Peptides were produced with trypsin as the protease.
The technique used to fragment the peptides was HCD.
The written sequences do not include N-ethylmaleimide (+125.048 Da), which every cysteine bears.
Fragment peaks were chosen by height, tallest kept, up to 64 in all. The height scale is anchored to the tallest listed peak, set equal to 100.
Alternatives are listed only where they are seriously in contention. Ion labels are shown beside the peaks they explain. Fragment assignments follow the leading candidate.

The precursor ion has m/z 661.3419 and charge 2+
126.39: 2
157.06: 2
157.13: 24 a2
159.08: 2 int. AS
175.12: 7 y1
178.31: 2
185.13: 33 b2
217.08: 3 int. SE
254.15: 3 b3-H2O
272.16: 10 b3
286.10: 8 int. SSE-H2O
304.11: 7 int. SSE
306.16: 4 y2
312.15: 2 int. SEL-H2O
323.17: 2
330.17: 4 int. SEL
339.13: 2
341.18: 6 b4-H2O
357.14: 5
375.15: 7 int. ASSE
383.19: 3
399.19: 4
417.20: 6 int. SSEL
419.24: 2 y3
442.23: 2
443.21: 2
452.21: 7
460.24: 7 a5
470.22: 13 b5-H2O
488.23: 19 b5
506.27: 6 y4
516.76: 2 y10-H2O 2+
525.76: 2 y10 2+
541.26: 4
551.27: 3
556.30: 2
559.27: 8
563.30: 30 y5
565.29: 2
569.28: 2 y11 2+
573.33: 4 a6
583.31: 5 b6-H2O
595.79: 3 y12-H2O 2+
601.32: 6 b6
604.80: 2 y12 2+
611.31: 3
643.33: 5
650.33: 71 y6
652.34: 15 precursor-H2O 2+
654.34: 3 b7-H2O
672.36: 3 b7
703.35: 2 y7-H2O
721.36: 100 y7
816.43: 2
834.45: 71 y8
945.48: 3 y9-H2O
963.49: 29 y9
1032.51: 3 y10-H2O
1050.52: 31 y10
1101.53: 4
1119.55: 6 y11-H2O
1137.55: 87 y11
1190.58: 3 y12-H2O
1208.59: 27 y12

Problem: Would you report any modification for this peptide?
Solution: No reportable modification.

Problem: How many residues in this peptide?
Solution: It contains 13 residues.

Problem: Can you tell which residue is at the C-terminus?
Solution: Arginine, i.e. R.

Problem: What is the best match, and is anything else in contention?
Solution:
1. IASSELASGSLMR, 0.99